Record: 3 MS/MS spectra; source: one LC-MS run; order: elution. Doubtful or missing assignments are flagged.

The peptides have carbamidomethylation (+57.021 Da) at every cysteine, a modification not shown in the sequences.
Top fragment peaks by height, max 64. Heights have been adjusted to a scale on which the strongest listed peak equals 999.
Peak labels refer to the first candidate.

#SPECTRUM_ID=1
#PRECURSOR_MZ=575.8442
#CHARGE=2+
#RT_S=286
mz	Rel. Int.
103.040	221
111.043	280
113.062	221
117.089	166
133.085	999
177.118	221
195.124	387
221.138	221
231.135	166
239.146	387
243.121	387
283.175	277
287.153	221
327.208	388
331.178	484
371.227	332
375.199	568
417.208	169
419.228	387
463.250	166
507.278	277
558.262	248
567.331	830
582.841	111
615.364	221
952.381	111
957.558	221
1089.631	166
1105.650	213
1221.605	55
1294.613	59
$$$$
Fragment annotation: no ion series assigned
Candidate sequences: unidentified

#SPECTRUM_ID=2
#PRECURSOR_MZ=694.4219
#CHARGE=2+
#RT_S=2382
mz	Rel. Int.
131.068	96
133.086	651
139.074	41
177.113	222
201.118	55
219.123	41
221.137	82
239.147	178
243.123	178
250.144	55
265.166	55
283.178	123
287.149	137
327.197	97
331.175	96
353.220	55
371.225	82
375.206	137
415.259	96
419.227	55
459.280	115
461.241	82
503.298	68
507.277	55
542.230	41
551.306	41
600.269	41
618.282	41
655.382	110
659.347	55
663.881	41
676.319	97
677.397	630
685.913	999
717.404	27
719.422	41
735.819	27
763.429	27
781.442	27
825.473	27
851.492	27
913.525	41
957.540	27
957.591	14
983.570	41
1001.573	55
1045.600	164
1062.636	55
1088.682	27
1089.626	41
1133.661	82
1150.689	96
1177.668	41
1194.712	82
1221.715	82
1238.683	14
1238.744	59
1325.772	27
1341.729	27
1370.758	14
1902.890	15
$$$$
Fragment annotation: no ion series assigned
Candidate sequences: none found

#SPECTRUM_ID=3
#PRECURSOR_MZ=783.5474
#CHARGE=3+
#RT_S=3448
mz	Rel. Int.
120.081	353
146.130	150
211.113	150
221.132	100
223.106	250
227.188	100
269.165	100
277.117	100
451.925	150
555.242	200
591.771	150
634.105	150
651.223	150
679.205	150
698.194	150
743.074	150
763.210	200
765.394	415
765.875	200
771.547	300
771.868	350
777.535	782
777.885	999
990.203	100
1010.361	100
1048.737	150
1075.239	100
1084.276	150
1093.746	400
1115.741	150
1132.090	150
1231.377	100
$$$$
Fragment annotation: no ion series assigned
Candidate sequences: no reliable match

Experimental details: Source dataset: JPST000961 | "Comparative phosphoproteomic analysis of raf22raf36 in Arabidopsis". The sample was obtained from Arabidopsis thaliana. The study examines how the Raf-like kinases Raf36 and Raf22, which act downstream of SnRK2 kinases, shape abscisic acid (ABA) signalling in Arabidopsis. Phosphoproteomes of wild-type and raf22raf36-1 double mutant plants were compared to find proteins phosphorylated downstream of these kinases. Cleavage enzyme: trypsin. The mass spectrometer used for acquisition was TripleTOF 5600.